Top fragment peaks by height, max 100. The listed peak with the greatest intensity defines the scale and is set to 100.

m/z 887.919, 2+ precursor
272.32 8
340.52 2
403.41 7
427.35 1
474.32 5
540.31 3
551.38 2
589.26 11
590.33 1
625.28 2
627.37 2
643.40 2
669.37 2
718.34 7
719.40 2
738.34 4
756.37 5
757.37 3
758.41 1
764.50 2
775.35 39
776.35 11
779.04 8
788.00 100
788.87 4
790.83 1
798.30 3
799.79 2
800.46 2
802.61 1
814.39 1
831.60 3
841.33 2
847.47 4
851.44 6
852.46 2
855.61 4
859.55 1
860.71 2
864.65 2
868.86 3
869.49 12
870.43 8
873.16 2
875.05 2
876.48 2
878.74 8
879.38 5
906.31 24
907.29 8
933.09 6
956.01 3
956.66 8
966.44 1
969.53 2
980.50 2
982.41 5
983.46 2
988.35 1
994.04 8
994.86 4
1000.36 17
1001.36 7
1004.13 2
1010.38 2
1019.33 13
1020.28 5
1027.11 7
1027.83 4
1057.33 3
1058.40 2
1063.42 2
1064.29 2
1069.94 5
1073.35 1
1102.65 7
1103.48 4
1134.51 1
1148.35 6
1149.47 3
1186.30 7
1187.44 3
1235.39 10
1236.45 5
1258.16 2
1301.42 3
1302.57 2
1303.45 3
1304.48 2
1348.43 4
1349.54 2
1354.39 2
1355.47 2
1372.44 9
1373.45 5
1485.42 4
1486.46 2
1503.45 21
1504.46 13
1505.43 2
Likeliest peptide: LSPELSELMGEDAMPR
Chance of being right: 99%
Could also be: none
Modified residues: none; Elemental formula: C74H123N19O27S2; Calculated monoisotopic mass: 1773.8277 Da; Explained intensity: 70%; Bonds covered: 12 of 15; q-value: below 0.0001; Organism: Bemisia tabaci; Residues whose order the peaks leave open: L1-S2, P3-E4, P15-R16
Labelled peaks:
272.32 → y2
474.32 → y4
540.31 → b5
589.26 → y5
590.33 → y5 isotope
718.34 → y6
719.40 → y6 isotope
738.34 → b7-H2O
756.37 → b7
775.35 → y7
776.35 → y7 isotope
788.00 → y14++
851.44 → b8-H2O
852.46 → b8-H2O isotope
869.49 → b8
870.43 → b8 isotope
878.74 → precursor-H2O++
906.31 → y8
907.29 → y8 isotope
982.41 → b9-H2O
983.46 → b9-H2O isotope
1000.36 → b9
1019.33 → y9
1020.28 → y9 isotope
1057.33 → b10
1058.40 → b10 isotope
1148.35 → y10
1149.47 → y10 isotope
1186.30 → b11
1187.44 → b11 isotope
1235.39 → y11
1236.45 → y11 isotope
1301.42 → b12
1302.57 → b12 isotope
1348.43 → y12
1349.54 → y12 isotope
1372.44 → b13
1373.45 → b13 isotope
1503.45 → b14
1504.46 → b14 isotope

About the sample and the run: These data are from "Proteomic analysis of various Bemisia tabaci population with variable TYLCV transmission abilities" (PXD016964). Sample species: Bemisia tabaci. Experimental condition: material: whole adult insects; medium: cotton seedlings. Enzyme used for proteolysis: trypsin. Spectra from LTQ Orbitrap Velos. Fragment tolerance: 0.5 m/z.